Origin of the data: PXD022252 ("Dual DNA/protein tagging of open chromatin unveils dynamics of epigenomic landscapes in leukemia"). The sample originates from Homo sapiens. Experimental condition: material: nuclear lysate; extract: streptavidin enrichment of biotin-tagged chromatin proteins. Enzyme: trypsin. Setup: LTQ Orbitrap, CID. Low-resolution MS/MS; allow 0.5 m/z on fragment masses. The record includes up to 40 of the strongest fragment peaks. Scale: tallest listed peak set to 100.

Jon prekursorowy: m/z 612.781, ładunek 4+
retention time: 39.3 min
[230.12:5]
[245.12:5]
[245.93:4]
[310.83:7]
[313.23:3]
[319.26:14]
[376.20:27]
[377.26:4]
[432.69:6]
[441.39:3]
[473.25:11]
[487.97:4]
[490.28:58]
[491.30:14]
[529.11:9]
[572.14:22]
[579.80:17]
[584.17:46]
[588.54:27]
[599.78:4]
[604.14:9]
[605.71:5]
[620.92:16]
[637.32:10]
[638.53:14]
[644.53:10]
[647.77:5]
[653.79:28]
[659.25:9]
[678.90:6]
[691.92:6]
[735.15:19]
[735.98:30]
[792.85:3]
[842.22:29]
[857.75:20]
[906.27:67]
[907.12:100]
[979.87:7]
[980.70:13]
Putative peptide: [TMT6plex]-DTFEHDPSES[Phospho]IDEFNK[TMT6plex] [0.80] / [TMT6plex]-DTFEHDPS[Phospho]ESIDEFNK[TMT6plex] [0.15]
Taxon: Homo sapiens
Peak assignments (first sequence):
[230.12:5] [unknown]
[245.12:5] [unknown]
[245.93:4] [unknown]
[310.83:7] [unknown]
[313.23:3] [unknown]
[319.26:14] [y3 2+]
[376.20:27] [y1]
[377.26:4] [y1 isotope]
[432.69:6] [unknown]
[441.39:3] [y5 2+]
[473.25:11] [y2-NH3]
[487.97:4] [b6 2+]
[490.28:58] [y2]
[491.30:14] [y2 isotope]
[529.11:9] [unknown]
[572.14:22] [unknown]
[579.80:17] [b8 2+]
[584.17:46] [unknown]
[588.54:27] [prec-H3PO4 4+]
[599.78:4] [unknown]
[604.14:9] [unknown]
[605.71:5] [unknown]
[620.92:16] [unknown]
[637.32:10] [y3]
[638.53:14] [unknown]
[644.53:10] [b9 2+]
[647.77:5] [unknown]
[653.79:28] [unknown]
[659.25:9] [unknown]
[678.90:6] [b10-H3PO4 2+]
[691.92:6] [unknown]
[735.15:19] [b11-H3PO4 2+]
[735.98:30] [unknown]
[792.85:3] [b12-H3PO4 2+]
[842.22:29] [b12 2+]
[857.75:20] [b13-H3PO4 2+]
[906.27:67] [b13 2+]
[907.12:100] [unknown]
[979.87:7] [b14 2+]
[980.70:13] [unknown]